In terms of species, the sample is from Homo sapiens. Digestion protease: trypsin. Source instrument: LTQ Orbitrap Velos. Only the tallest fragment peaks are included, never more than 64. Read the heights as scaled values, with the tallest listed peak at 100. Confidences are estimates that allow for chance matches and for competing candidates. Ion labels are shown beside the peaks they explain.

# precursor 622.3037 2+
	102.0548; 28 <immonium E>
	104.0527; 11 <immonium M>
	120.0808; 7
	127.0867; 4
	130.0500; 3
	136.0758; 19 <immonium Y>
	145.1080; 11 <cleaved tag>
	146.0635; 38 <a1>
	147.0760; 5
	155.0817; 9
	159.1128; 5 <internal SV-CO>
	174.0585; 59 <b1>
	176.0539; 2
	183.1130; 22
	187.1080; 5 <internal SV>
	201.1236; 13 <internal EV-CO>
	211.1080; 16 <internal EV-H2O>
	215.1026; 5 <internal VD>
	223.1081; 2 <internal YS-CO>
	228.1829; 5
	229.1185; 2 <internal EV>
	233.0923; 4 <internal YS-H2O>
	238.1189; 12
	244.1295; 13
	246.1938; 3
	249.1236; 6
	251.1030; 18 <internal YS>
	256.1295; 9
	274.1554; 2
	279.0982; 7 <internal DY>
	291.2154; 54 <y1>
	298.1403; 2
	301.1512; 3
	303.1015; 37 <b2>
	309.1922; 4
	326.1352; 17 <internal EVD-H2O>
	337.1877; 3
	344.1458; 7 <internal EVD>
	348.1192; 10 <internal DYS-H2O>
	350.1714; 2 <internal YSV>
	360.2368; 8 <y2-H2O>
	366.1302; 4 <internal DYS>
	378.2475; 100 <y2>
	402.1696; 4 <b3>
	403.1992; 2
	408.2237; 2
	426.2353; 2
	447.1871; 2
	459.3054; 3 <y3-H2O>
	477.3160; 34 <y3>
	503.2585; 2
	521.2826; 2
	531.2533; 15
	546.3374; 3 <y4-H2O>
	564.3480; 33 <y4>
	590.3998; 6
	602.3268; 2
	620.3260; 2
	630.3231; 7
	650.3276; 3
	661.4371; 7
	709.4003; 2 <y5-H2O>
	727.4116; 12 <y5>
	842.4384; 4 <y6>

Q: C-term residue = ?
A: Lysine, K.

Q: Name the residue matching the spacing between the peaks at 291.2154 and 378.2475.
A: Gap: 87.0321 | Match: serine (S) | Residue mass: 87.0320

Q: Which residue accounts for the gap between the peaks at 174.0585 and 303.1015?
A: The gap comes to 129.0430. The residue that fits is glutamate (E), residue mass 129.0426.

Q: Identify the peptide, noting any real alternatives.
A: {"(+42.01)-MEVDYSVSK(+144.10)": "high"}

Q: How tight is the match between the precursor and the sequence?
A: We calculate m/z 622.3035, so the error is +0.4 ppm.

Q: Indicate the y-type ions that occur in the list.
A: y1, y2, y3, y4, y5 and y6.

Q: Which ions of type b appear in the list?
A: b1, b2 and b3.